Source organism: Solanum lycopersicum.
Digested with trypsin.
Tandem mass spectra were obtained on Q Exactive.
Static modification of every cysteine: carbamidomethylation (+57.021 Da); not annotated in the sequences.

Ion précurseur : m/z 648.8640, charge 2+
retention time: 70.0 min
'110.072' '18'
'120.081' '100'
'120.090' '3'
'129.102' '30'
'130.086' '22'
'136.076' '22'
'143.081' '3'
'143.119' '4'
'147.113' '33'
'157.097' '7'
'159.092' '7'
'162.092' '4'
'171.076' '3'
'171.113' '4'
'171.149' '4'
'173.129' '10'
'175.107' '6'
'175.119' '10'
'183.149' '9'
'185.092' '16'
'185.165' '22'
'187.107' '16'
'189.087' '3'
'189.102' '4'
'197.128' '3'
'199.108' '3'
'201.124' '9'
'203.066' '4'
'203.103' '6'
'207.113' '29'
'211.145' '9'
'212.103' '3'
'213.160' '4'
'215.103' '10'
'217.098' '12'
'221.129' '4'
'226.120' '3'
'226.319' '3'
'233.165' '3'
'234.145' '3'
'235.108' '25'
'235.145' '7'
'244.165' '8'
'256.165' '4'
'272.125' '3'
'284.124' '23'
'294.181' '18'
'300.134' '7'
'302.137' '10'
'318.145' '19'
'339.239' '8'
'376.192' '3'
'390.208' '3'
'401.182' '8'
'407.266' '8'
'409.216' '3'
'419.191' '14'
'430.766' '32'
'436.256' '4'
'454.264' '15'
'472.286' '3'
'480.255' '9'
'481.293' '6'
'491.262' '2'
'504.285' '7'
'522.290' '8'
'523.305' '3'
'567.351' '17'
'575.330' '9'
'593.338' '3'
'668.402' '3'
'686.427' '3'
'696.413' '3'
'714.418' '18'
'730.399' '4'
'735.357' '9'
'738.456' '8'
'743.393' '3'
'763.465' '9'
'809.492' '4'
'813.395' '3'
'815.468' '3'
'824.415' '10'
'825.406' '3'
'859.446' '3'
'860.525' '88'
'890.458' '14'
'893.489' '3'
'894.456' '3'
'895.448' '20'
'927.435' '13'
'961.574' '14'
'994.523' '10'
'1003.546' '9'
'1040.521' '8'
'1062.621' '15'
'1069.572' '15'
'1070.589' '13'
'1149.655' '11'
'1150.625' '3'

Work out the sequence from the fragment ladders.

Precursor at m/z 648.8640 and 2+, hence neutral mass 1295.713 Da.

y fragments, read from the C-terminus, starting with one water and one proton (19.018):
y1 147.113: +128.095 = K
y2 294.181: +147.068 = F
y3 407.266: +113.085 = L/I
y4 522.290: +115.024 = D
y6 763.465: +241.175 = a gap that fits K + L/I (order open)
y7 860.525: +97.060 = P
y8 961.574: +101.049 = T
y9 1062.621: +101.047 = T
y10 1149.655: +87.034 = S
What is left from the last y ion to MH+: 147.07 = F

b ions, from the N-terminus, starting at a proton (1.007):
b2 235.108: +234.101 = a gap that fits A + Y, or F + S, or H + P (order open)
b? 890.458: +655.350 = a gap (residues unknown)
b? 1003.546: +113.088 = L/I
b? 1150.625: +147.079 = F
What remains between the final b ion and the whole peptide (MH+, less water)? 128.09 = K

Result: FSTTP[241.175 Da]DLFK, incomplete where a mass is shown. Mass does not tell L from I, so L stands for either.

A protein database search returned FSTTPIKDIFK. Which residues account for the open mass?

The gap of 241.175 is IK, calculated 241.179.
Calculated mass 1295.713 Da; observed 1295.713 Da.

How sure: confident
Peak identities: 120.081 -> imm F, 860.525 -> y7, 147.113 -> y1, 430.766 -> y7 2+, 129.102 -> y1-H2O, 207.113 -> a2, 235.108 -> b2, 130.086 -> y1-NH3, 318.145 -> b3-H2O, 294.181 -> y2, 714.418 -> internal PIKDIF, 567.351 -> internal PIKDI, 185.092 -> internal TT-H2O, 454.264 -> internal PIKD, 1062.621 -> y9, 890.458 -> b8, 961.574 -> y8, 419.191 -> b4-H2O, 217.098 -> b2-H2O, 1149.655 -> y10, 1003.546 -> b9, 183.149 -> internal PI-CO, 575.330 -> y10 2+, 211.145 -> internal PI, 763.465 -> y6, 522.290 -> y4, 407.266 -> y3, 339.239 -> internal PIK, 504.285 -> y4-H2O, 203.103 -> internal TT, 481.293 -> y8 2+, 175.107 -> internal TT-CO, 171.113 -> internal TP-CO, 171.076 -> internal ST-H2O, 199.108 -> internal TP, 189.087 -> internal ST, 1150.625 -> b10, 472.286 -> y8-H2O 2+, 523.305 -> y9-NH3 2+
Probably co-isolated: AALLNQYFAER (2+), giving 143.081 -> b2, 175.119 -> y1, 256.165 -> b3, 813.395 -> y6, 927.435 -> y7, 1040.521 -> y8